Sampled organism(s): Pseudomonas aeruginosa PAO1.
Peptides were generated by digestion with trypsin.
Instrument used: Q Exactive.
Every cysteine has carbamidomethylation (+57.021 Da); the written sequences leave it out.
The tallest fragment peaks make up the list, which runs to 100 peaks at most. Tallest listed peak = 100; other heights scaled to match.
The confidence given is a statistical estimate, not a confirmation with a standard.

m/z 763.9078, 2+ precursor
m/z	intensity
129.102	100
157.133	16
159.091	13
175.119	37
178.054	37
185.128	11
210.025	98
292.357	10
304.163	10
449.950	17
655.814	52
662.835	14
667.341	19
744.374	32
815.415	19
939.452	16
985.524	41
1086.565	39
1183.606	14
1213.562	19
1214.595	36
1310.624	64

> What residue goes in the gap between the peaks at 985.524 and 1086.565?
The observed gap, 101.041, agrees with the residue mass of threonine (T), 101.048.

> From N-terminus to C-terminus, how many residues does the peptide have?
The peptide is 14 residues long.

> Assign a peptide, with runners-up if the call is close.
ALQQTGLAGVHFER [very high]

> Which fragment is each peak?
985.524 [y9], 1086.565 [y10], 175.119 [y1], 744.374 [y6], 815.415 [y7], 157.133 [a2], 662.835 [y12-H2O++], 185.128 [b2], 304.163 [y2]

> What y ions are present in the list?
y1, y2, y6, y7, y9 and y10.

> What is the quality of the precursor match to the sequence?
We calculate m/z 763.9073, so the error is +0.6 ppm.

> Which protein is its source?
Type III effector protein (ALP65_01325, A0A071KXR5), residues 92 to 105 (shared; other genes: 1).

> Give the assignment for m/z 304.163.
Identity of m/z 304.163: y2 - the last 2 residues (ER), charge 1+.